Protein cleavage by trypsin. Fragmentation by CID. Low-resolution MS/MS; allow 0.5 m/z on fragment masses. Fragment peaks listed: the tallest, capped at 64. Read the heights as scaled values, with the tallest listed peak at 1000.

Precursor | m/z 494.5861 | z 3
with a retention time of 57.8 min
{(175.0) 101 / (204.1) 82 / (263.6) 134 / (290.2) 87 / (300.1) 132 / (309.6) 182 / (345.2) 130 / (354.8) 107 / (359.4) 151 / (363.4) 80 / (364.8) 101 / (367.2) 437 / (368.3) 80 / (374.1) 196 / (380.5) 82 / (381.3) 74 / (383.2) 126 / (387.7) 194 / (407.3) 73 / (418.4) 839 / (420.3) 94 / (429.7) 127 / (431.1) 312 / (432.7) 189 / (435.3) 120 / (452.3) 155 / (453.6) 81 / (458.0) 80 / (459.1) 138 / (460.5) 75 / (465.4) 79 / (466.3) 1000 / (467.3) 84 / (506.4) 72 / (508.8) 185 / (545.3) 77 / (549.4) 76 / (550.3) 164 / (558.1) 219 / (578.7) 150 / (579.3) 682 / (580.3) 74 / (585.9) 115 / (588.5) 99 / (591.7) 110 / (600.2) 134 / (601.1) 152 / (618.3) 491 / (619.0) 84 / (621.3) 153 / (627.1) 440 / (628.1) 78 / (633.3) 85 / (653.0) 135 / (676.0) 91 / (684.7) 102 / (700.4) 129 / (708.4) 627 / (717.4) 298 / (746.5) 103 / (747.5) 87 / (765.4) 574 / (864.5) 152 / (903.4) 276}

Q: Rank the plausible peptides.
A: IWNGM(+15.99)VGELVYGK
Estimated confidence: confident, 99%
Competing matches: n/a

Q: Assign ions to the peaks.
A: 204.1 (y2); 290.2 (y5++); 300.1 (b2); 354.8 (y6++); 359.4 (b6++); 367.2 (y3); 368.3 (y3 isotope); 383.2 (y7++); 387.7 (b7++); 432.7 (y8++); 452.3 (b8++); 466.3 (y4); 467.3 (y4 isotope); 506.4 (y9++); 508.8 (b9++); 549.4 (b10-H2O++); 579.3 (y5); 580.3 (y5 isotope); 600.2 (b5-H2O); 618.3 (b5); 708.4 (y6); 717.4 (b6); 765.4 (y7); 864.5 (y8); 903.4 (b8)

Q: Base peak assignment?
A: m/z 466.3 is due to y4, that is, the last 4 residues (VYGK), charge 1+.

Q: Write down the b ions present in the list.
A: b2, b5, b6, b7, b8 and b9.

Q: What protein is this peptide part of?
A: Glutamate receptor 2 (Gria2, P23819, Mus musculus), residues 480 to 492; the same sequence is also encoded elsewhere (other genes: 4).